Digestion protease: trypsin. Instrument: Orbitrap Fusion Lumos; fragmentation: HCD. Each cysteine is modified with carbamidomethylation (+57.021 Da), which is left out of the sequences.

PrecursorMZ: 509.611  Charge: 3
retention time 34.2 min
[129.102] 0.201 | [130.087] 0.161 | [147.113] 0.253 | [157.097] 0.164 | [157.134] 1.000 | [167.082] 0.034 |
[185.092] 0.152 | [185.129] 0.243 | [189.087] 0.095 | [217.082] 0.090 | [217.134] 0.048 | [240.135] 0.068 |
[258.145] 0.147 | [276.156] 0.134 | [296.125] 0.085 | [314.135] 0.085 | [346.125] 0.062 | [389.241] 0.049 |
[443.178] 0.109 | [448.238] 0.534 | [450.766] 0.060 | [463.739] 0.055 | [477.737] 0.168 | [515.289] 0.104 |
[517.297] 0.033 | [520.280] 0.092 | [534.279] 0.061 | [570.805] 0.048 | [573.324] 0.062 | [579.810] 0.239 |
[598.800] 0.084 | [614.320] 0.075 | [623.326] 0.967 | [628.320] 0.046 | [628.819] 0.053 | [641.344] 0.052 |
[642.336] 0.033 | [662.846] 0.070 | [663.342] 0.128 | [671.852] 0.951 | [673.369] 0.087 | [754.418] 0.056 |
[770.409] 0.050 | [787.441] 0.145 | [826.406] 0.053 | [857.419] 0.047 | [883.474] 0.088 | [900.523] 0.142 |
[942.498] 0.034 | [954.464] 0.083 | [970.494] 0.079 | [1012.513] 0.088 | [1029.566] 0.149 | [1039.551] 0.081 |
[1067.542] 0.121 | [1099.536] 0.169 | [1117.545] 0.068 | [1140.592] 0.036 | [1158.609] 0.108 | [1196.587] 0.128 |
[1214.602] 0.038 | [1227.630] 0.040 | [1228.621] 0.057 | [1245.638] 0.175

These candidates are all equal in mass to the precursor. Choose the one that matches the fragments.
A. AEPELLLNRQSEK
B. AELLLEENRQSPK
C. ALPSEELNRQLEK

C (ALPSEELNRQLEK).

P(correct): 99%
Peak assignments:
y1-H2O 129.102
y1-NH3 130.087
y1 147.113
internal-PS-CO 157.097
a2 157.134
internal-PS-H2O 167.082
internal-PS 185.092
b2 185.129
internal-SE-CO 189.087
internal-SE 217.082
y2-H2O 258.145
y2 276.156
internal-PSE-H2O 296.125
internal-PSE 314.135
internal-SEE 346.125
y3 389.241
internal-PSEE 443.178
y11^3 448.238
y7^2 450.766
y8^2 515.289
y4 517.297
y9-H2O^2 570.805
y9^2 579.810
y10-H2O^2 614.320
y10^2 623.326
y11-H2O^2 662.846
y11-NH3^2 663.342
y11^2 671.852
y6-NH3 770.409
y6 787.441
y7 900.523
y8 1029.566
y9-H2O 1140.592
y9 1158.609
y10-H2O 1227.630
y10-NH3 1228.621
y10 1245.638